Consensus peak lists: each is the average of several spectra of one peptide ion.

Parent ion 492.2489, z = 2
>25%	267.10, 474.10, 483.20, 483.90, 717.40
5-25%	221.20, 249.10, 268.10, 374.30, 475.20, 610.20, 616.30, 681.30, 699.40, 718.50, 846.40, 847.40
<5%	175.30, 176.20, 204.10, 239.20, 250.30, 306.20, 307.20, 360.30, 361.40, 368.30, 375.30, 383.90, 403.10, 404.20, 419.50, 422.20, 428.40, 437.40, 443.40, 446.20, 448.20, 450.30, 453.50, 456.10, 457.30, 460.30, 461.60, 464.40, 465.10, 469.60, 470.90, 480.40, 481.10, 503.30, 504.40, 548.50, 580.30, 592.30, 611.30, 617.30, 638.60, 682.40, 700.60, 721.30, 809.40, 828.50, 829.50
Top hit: HETLEAQR
Confidence: secure
Theoretical neutral mass: 982.4832 Da; Explained intensity: 62%; Cleavages seen: 7 of 7; Protein: Sporulation-specific protein 15 (spo15, Q10411); Location: 726-733; Protein's organism: Schizosaccharomyces pombe; Residues the ladder does not order: none
Peak annotations: {"a2": 239.20, "b2-H2O": 249.10, "b2": 267.10, "y3": 374.30, "y3 13C": 375.30, "p-H2O++": 483.20, "y4": 503.30, "b5-H2O": 592.30, "b5": 610.20, "b5 13C": 611.30, "y5": 616.30, "y5 13C": 617.30, "b6": 681.30, "y6-H2O": 699.40, "y6-H2O 13C": 700.60, "y6": 717.40, "y6 13C": 718.50, "b7": 809.40, "y7-H2O": 828.50, "y7-H2O 13C": 829.50, "y7": 846.40, "y7 13C": 847.40}

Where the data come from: Species: Schizosaccharomyces pombe. The fragments were produced by CID. Fragment tolerance: 0.5 m/z.